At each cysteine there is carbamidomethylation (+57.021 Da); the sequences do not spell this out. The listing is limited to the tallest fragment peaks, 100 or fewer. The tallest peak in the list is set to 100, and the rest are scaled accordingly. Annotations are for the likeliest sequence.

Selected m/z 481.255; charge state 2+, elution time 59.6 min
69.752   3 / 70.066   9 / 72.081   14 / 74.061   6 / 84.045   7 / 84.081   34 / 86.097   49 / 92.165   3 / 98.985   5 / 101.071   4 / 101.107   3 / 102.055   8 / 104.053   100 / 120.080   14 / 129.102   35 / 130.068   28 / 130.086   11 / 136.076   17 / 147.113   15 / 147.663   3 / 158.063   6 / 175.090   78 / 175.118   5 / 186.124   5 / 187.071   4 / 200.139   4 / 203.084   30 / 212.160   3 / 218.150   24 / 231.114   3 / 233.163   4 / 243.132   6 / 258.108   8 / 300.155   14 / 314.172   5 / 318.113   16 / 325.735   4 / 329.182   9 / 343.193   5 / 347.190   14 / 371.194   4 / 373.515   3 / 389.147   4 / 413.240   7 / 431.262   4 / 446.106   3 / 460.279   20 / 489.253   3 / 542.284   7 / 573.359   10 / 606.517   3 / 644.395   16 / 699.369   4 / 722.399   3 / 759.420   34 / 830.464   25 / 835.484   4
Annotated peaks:
* 84.05 = immonium E-H2O
* 84.08 = immonium K-NH3
* 86.10 = immonium L/I
* 101.11 = immonium K
* 102.06 = immonium E
* 104.05 = immonium M
* 129.10 = y1-H2O
* 130.09 = y1-NH3
* 147.11 = y1
* 175.09 = a2
* 187.07 = int AD
* 200.14 = y2-H2O
* 203.08 = b2
* 218.15 = y2
* 243.13 = int LE
* 258.11 = int ADA
* 300.16 = int DAI
* 314.17 = int LEA
* 318.11 = b3
* 329.18 = y3-H2O
* 347.19 = y3
* 371.19 = int ADAI
* 389.15 = b4
* 413.24 = int DAIL
* 460.28 = y4
* 573.36 = y5
* 644.40 = y6
* 759.42 = y7
* 830.46 = y8
Best hit: MADAILEAK, 99%
PTMs: none
Chemical formula: C41H72N10O14S
Intensity explained: 77%
Bonds covered: 8 of 8
From protein: Small ribosomal subunit protein uS2 (rpsB, A0ABM5LWD6)
Protein positions: 217-225
Taxon: Bacillus atrophaeus
Order not shown by the fragments: none

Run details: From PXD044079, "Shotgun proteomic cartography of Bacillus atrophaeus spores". The sample originates from Bacillus atrophaeus ATCC 9372. The protease here was trypsin. Acquisition was done on Q Exactive HF.